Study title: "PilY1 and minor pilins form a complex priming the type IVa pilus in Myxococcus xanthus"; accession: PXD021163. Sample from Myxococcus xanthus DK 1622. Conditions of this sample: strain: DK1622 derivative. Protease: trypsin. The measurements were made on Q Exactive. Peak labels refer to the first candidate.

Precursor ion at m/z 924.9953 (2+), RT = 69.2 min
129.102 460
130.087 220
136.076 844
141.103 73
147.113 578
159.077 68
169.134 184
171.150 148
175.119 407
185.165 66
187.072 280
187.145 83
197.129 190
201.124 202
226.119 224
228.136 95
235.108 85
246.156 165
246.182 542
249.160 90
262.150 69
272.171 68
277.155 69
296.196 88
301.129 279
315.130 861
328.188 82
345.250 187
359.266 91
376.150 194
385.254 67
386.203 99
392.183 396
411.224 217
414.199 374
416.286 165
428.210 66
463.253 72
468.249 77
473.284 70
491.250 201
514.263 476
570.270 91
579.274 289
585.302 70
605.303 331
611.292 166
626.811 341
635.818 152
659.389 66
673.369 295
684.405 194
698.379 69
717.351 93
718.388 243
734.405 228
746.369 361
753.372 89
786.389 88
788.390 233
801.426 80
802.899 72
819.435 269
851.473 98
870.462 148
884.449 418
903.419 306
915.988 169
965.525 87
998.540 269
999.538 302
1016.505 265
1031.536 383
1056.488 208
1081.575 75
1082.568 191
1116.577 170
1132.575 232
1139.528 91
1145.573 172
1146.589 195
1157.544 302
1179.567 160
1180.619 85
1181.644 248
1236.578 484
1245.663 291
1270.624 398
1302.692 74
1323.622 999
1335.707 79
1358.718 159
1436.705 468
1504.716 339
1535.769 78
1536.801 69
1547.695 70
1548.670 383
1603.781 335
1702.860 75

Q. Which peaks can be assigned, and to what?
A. 147.113 -> y1 +K | 246.182 -> y2 +V | 345.250 -> y3 +V | 416.286 -> y4 +A | 965.525 -> y9 | 1335.707 -> y13 | 514.263 -> b4 | 585.302 -> b5 +A | 698.379 -> b6 +L | 884.449 -> b8 +AD | 1056.488 -> b10 +GD | 1157.544 -> b11 +T | 579.274 -> b11^2 | 1270.624 -> b12 +I | 635.818 -> b12^2 | 717.351 -> b13^2 +Y | 1504.716 -> b14 +A | 1603.781 -> b15 +V | 1702.860 -> b16 +V | 129.102 -> y1-H2O | 130.087 -> y1-NH3 | 1139.528 -> b11-H2O | 570.270 -> b11-H2O^2 | 626.811 -> b12-H2O^2 | 915.988 -> parent-H2O^2 | 136.076 -> imm Y

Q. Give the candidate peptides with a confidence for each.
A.
* RLEDALADGDTIYAVVK (probable, 90%)

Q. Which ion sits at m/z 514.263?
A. At m/z 514.263: b4, corresponding to the first 4 residues (RLED), charge 1+.

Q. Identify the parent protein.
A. Polyketide/non-ribosomal peptide synthetase (MXAN_2798, Q1D8K8), residues 259 to 275.